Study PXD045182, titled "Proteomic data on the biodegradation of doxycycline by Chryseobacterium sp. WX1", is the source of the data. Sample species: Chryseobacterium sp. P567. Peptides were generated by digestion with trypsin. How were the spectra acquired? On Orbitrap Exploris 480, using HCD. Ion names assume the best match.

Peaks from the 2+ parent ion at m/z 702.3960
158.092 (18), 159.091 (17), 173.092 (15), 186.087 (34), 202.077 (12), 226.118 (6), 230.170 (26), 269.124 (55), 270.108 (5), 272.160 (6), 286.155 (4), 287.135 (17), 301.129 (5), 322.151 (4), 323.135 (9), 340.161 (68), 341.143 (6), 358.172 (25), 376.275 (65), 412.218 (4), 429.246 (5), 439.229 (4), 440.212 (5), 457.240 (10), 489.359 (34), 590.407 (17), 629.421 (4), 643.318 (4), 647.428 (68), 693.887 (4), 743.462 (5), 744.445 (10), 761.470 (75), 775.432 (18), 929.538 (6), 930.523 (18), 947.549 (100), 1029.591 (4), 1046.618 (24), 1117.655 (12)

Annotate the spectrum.
ion	m/z
a2	158.09
imm(W)	159.09
internal-AT	173.09
b2	186.09
cleaved tag	230.17
b3-H2O	269.12
b3-NH3	270.11
internal-TAV	272.16
internal-VW	286.16
b3	287.14
internal-WN	301.13
b4-H2O	340.16
b4-NH3	341.14
b4	358.17
y1	376.28
a5	429.25
b5-H2O	439.23
b5-NH3	440.21
b5	457.24
y2	489.36
y3	590.41
y4-H2O	629.42
b6	643.32
y4	647.43
p-NH3 2+	693.89
y5-H2O	743.46
y5-NH3	744.45
y5	761.47
y6-H2O	929.54
y6-NH3	930.52
y6	947.55
y7-NH3	1029.59
y7	1046.62
y8	1117.66

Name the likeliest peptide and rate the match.
NATAVWNGTIK[TMT6plex] (confidence 0.99)